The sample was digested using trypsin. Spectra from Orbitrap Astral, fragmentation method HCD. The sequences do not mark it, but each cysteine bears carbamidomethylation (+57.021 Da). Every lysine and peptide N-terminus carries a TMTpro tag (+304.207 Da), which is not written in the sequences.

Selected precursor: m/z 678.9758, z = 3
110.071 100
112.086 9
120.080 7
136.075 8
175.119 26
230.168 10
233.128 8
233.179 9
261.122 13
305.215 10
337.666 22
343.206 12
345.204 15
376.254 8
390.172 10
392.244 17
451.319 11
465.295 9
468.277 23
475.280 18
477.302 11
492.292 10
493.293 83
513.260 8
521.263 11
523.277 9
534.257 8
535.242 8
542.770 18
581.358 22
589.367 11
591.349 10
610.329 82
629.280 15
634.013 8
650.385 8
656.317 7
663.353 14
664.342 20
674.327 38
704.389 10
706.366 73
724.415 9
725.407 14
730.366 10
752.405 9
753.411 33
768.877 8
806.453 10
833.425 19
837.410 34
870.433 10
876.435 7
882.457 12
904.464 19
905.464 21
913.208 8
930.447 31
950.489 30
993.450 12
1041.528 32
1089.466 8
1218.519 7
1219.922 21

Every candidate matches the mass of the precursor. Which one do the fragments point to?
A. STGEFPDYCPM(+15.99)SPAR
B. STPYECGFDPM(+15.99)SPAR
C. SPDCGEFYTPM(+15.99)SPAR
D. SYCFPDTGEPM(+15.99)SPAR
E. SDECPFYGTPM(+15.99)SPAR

Option B, STPYECGFDPM(+15.99)SPAR. Count the b and y ions that match: 6 for A, 9 for B, 5 for C, 5 for D and 5 for E.

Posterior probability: 99%
Peaks accounted for: {"R-NH3 immonium": 112.086, "F immonium": 120.080, "Y immonium": 136.075, "y(1)": 175.119, "whole tag": 305.215, "y(6)²⁺": 337.666, "y(3)": 343.206, "b(1)": 392.244, "a(2)": 465.295, "b(2)-H2O": 475.280, "b(2)": 493.293, "y(6)-CH4SO": 610.329, "y(6)-H2O": 656.317, "y(6)": 674.327, "b(4)": 753.411, "b(5)": 882.457, "y(9)": 993.450, "y(11)-CH4SO": 1218.519}